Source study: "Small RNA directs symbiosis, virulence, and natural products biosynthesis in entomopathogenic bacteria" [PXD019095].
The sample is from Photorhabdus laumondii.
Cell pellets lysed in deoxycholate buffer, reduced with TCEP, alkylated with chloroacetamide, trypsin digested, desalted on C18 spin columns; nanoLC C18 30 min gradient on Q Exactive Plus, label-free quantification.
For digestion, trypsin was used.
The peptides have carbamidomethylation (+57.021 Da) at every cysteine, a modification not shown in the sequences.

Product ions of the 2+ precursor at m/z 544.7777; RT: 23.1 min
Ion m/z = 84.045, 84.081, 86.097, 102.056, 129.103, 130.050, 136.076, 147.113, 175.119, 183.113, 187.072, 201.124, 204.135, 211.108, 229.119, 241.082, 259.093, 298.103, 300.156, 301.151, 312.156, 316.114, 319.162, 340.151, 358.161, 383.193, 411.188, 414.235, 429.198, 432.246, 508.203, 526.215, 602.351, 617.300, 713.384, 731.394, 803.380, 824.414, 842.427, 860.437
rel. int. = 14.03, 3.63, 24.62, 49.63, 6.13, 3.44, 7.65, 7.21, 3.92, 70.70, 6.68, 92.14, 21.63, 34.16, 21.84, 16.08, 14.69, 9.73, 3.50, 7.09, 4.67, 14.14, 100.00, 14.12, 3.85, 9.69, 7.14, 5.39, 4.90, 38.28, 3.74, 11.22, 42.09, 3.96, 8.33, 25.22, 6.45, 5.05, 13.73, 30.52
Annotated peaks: 147.113 is y1 | 204.135 is y2 | 319.162 is y3 | 432.246 is y4 | 602.351 is y6 | 731.394 is y7 | 860.437 is y8 | 229.119 is b2 | 358.161 is b3 | 129.103 is y1-H2O | 301.151 is y3-H2O | 414.235 is y4-H2O | 713.384 is y7-H2O | 842.427 is y8-H2O | 211.108 is b2-H2O | 340.151 is b3-H2O | 526.215 is b5-H2O | 102.056 is a1 | 201.124 is a2 | 187.072 is int(EG) | 241.082 is int(EE-H2O) | 259.093 is int(EE) | 298.103 is int(EEG-H2O) | 300.156 is int(EGL) | 316.114 is int(EEG) | 429.198 is int(EEGL) | 84.045 is E-H2O immonium | 84.081 is K-NH3 immonium | 86.097 is L/I immonium
First choice: EVEEGLIN[Deamidated]GK, 99%
Calculated monoisotopic mass: 1087.5397 Da; Intensity explained: 84%; Bond coverage: 7 of 9; Protein: DNA-directed RNA polymerase subunit omega (rpoZ, Q7N9P3); Stretches of unproven order: E1-V2, G5-L6